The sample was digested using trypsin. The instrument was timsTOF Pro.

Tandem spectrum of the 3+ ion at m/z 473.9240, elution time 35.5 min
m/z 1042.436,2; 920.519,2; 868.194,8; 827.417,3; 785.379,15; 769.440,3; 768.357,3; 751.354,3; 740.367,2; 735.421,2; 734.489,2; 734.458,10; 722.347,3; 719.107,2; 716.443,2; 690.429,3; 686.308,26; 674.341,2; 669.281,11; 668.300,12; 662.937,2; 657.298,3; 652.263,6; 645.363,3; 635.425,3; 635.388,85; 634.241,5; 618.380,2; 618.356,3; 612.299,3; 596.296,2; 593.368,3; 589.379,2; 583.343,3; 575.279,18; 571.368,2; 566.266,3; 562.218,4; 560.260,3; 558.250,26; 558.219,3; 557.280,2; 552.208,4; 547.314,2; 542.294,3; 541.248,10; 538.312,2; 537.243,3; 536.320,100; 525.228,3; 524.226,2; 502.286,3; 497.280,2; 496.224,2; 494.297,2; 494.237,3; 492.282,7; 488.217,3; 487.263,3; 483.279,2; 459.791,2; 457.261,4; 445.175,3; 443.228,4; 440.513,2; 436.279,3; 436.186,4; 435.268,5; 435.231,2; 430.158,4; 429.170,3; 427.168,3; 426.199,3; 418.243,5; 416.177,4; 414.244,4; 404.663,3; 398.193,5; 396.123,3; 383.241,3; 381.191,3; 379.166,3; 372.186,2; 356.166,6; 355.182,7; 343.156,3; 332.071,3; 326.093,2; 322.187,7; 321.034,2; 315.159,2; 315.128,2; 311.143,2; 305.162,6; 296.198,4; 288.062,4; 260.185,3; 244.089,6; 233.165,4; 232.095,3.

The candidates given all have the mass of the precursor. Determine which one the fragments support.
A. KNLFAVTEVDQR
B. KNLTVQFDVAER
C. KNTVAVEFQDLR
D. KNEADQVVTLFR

Answer: D (KNEADQVVTLFR). b and y ions with a match: 0 for A, 0 for B, 0 for C and 10 for D.

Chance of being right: 0.99
Peaks accounted for: 305.162 [y2-NH3] | 315.128 [int(NEA)] | 322.187 [y2] | 372.186 [b3] | 418.243 [y3-NH3] | 426.199 [b4-NH3] | 430.158 [int(NEAD)] | 435.268 [y3] | 443.228 [b4] | 536.320 [y4] | 558.250 [b5] | 618.356 [y5-NH3] | 635.388 [y5] | 668.300 [b6-H2O] | 669.281 [b6-NH3] | 686.308 [b6] | 716.443 [y6-H2O] | 734.458 [y6] | 768.357 [b7-NH3] | 785.379 [b7]